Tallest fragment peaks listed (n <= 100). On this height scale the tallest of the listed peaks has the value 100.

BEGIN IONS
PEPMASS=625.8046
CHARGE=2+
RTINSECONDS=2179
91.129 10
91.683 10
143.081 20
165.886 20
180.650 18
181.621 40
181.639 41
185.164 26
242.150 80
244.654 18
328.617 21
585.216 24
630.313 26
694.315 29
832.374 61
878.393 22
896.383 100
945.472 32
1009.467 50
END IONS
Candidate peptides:
1) AAVLSDM[+15.9949]DTVGR, probability 0.90
Mods: oxidation on M7
Precursor error: -2.1 ppm
Share of listed intensity explained: 52%
Bond coverage: 4 of 11
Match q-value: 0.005
Measured neutral mass: 1249.595 Da
Stretches of unproven order: S5-D6, M7-R12
Peaks accounted for:
ion	m/z
y6	694.315
y8	896.383
y9	1009.467
b2	143.081
b3	242.150
y8-CH4SO	832.374

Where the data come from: The sample analysed here came from Arabidopsis thaliana. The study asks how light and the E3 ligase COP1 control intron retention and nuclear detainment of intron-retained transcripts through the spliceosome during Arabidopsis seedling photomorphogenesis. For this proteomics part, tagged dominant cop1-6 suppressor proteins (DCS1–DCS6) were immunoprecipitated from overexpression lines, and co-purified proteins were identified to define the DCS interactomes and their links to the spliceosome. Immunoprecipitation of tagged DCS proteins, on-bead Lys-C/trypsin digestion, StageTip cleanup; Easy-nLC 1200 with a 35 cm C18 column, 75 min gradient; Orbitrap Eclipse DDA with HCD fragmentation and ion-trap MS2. Experimental condition: genotype: DCS1 overexpression (YFP tag); treatment: immunoprecipitation bait DCS1 (YFP tag). The digestion used trypsin. The data were collected using HCD fragmentation.